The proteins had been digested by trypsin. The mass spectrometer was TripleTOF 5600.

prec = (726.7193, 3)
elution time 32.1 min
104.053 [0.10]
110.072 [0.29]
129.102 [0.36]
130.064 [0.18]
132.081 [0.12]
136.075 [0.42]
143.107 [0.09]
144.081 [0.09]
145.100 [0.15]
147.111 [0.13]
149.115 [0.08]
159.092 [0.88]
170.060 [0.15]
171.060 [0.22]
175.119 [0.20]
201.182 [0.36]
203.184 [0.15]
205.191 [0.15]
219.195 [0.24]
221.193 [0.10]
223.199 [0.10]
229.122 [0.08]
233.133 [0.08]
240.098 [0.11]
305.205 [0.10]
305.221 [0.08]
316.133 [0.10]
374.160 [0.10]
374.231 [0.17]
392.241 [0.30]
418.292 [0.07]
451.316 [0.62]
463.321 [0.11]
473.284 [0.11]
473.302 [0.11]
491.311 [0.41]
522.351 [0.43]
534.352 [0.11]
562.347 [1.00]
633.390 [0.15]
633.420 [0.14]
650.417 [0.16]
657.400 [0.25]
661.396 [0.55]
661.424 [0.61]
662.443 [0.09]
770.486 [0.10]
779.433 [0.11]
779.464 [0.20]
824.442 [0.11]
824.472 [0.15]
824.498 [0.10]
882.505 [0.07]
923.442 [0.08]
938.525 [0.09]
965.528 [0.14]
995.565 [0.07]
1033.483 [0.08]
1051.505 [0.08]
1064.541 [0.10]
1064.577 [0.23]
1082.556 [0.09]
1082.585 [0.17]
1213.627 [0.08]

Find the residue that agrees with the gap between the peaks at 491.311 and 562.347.
The gap is 71.036, which matches alanine (A), residue mass 71.037.

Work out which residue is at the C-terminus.
Lysine, symbol K.

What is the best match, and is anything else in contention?
* [iTRAQ8plex]-SVAVYGGGSMWEQAK[iTRAQ8plex] (almost certain)

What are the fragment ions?
y1	451.316
y2	522.351
y3	650.417
y4	779.464
y5	965.528
b1	392.241
b2	491.311
b3	562.347
b4	661.424
b5	824.472
b7	938.525
b8	995.565
b9	1082.585
b10	1213.627
y3-NH3	633.390
b2-H2O	473.302
b9-H2O	1064.577
a2	463.321
a3	534.352
a4	633.420
M immonium	104.053
Y immonium	136.075
W immonium	159.092

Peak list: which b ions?
b1, b2, b3, b4, b5, b7, b8, b9 and b10.

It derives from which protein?
RNA helicase (DDX42, A0ABI7X8T2), residues 357 to 371.